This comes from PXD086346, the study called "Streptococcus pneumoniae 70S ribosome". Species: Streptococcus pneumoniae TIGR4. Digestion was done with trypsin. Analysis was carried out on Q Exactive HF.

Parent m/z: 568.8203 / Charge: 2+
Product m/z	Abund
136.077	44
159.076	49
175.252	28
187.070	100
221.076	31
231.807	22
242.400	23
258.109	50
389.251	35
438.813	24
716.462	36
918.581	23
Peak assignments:
m/z 187.070: b2
m/z 258.109: b3
m/z 159.076: a2
m/z 136.077: imm Y
m/z 716.462: y6
m/z 389.251: y3
Sequence: DAAYTIINKK
Assignment confidence: strong, 90%
Formula: C51H85N13O16
Monoisotopic mass: 1135.6237 Da
Precursor mass error: +2.0 ppm
Backbone bonds with an ion: 4 of 9
Taxon: Streptococcus pneumoniae
Neutral mass: 1135.626 Da